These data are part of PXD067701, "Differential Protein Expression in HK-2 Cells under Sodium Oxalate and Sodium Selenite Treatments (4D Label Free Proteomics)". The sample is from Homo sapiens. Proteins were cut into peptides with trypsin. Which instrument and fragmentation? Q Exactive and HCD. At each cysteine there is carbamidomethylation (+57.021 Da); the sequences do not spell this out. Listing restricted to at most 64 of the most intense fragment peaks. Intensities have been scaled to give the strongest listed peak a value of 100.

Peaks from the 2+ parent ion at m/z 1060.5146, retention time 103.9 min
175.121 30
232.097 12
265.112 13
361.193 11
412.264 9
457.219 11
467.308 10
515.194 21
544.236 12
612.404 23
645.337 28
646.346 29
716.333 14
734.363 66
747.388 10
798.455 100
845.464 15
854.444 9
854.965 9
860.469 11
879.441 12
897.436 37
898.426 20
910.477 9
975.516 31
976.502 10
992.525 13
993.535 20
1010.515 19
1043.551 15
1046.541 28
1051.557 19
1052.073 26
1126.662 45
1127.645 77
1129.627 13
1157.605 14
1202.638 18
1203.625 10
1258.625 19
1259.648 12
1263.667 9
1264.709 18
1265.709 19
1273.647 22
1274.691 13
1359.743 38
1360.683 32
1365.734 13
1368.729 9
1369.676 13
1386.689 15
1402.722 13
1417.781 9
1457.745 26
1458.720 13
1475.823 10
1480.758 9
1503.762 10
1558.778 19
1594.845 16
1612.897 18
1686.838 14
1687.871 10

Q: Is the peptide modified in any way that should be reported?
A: The answer is no.

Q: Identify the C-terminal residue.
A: Lysine (K)

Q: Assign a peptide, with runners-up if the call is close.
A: SGSMAGATAQTFIYPMEVMK, almost certain

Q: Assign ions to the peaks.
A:
734.363: y6
897.436: y7
1457.745: y12
1558.778: y13
1258.625: y10
1010.515: y8
1386.689: y11
1686.838: y15
1369.676: y11-17
232.097: b3
879.441: y16(2+)
457.219: PMEV internal